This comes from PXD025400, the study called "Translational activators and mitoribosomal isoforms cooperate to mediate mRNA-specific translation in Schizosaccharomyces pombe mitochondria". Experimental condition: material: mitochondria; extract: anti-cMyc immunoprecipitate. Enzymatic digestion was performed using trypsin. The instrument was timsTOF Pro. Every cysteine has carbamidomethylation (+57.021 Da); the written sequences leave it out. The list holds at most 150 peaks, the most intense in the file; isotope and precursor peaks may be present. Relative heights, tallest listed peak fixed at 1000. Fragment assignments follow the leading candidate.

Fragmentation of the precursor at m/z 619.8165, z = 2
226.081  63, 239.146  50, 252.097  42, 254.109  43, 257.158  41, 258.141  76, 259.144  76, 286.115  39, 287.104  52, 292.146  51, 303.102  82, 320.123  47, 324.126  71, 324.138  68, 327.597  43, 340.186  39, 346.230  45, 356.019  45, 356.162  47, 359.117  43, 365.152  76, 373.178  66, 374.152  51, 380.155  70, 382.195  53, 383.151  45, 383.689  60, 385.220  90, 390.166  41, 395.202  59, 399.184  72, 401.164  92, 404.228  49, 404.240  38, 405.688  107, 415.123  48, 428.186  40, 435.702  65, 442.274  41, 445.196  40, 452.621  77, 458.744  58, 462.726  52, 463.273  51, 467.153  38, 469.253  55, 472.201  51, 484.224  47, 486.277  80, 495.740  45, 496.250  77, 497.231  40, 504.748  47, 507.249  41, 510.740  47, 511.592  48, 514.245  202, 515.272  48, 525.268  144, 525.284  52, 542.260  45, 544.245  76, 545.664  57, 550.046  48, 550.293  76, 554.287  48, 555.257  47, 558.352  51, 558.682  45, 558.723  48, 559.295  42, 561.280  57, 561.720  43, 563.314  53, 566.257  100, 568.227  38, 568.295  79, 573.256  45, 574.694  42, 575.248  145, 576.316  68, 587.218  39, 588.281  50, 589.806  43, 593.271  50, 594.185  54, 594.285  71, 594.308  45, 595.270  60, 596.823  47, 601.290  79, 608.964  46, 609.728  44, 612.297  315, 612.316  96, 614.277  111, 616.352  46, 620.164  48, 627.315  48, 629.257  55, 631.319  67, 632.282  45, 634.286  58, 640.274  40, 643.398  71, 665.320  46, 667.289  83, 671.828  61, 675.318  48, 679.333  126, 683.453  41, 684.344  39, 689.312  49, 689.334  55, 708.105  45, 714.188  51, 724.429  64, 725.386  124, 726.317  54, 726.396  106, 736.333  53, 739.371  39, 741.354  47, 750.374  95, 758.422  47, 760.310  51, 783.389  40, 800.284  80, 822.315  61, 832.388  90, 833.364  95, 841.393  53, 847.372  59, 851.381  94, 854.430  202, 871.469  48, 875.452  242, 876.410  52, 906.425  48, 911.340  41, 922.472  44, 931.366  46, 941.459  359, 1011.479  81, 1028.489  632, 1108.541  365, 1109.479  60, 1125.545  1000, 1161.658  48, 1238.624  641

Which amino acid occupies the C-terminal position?
Lysine, symbol K.

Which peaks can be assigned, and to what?
ion	m/z
y2-NH3	258.141
int(PSSE)	401.164
y8-NH3++	462.726
y4-H2O	507.249
b5	514.245
y4	525.268
y5-H2O	594.285
y5-NH3	595.270
y5	612.297
y6	725.386
y6 M+1	726.396
b8-H2O	783.389
y7	854.430
y8	941.459
y9-NH3	1011.479
y9	1028.489
y10	1125.545
precursor	1238.624

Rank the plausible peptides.
LPSSELSSYQK
Estimated confidence: 99%